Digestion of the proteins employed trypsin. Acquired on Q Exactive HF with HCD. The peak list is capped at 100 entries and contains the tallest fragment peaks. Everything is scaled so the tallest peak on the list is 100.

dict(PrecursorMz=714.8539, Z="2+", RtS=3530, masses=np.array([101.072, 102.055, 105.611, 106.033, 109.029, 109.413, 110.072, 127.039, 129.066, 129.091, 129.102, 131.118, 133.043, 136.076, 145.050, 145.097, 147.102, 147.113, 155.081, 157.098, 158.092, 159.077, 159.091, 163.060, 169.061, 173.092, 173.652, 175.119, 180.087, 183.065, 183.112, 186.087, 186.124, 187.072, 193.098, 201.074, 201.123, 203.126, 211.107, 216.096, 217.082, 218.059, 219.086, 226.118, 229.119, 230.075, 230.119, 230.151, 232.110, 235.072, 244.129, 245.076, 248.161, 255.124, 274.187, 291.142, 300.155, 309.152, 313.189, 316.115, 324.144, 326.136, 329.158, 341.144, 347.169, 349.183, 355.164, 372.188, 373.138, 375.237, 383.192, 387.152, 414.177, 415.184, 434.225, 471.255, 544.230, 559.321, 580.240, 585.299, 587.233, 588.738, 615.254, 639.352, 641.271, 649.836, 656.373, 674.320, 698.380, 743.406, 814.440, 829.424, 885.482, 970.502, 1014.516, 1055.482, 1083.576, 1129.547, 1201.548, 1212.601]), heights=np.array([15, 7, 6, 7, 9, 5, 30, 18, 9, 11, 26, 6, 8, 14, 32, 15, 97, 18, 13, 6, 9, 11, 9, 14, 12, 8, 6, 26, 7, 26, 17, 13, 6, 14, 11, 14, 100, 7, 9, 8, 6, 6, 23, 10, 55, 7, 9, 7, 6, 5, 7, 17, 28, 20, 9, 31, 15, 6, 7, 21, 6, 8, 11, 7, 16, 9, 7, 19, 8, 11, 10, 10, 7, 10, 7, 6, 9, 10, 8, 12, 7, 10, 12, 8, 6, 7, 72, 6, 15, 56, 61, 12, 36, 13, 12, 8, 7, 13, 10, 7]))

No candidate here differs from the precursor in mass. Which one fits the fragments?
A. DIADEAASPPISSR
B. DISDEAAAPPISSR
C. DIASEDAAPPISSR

A; DIADEAASPPISSR. b and y ions that find a matching peak: 14 for A, 5 for B and 7 for C.

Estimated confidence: 99%
Annotated peaks:
ion	m/z
Imm-E	102.055
y(1)-NH3	158.092
y(1)	175.119
a(2)	201.123
b(2)-H2O	211.107
b(2)	229.119
b(3)	300.155
internal-ADE	316.115
y(3)	349.183
internal-ADEA	387.152
b(4)	415.184
b(5)	544.230
y(5)	559.321
b(6)	615.254
y(6)-NH3	639.352
y(6)	656.373
y(7)	743.406
y(8)	814.440
y(9)	885.482
y(10)	1014.516
y(11)	1129.547